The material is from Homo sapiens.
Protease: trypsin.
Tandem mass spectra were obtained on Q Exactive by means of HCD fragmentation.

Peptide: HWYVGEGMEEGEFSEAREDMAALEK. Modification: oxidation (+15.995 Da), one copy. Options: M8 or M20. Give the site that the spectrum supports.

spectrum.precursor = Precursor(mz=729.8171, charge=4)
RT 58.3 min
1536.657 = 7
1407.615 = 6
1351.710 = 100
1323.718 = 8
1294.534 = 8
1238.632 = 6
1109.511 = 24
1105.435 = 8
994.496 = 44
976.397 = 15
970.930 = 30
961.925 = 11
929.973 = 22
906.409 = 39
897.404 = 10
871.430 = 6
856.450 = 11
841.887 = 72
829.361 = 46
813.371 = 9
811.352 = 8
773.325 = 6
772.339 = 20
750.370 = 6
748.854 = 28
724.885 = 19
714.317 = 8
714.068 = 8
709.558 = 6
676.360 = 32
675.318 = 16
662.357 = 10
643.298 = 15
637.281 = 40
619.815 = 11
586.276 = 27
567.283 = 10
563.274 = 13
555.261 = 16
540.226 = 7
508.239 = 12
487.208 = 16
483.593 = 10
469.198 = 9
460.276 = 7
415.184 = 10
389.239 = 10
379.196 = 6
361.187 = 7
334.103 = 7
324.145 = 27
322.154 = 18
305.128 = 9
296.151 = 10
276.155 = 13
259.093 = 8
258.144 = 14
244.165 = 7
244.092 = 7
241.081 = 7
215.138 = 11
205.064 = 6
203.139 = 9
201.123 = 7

There is a fit between y13^2+ at 748.854, y15^2+ at 841.887 and y17^2+ at 970.930 and M8, and none between y13^2+ at 748.854, y15^2+ at 841.887 and y17^2+ at 970.930 and M20. Result: site M8, HWYVGEGM(ox)EEGEFSEAREDMAALEK.

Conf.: 99%
Peak assignments: GM(ox) internal 205.064, EE-H2O internal 241.081, GEG internal 244.092, y2-H2O 258.144, EE internal 259.093, y2 276.155, a2 296.151, b5^2+ 322.154, b2 324.145, EGM(ox) internal 334.103, y3 389.239, b7^2+ 415.184, y4 460.276, b3-H2O 469.198, b3 487.208, y10^2+ 567.283, b4 586.276, b5 643.298, y6 662.357, y12^2+ 675.318, y13^2+ 748.854, b6 772.339, b7-H2O 811.352, y14^2+ 813.371, b7 829.361, y15^2+ 841.887, y16-H2O^2+ 897.404, y17-H2O^2+ 961.925, y17^2+ 970.930, b8 976.397, b9 1105.435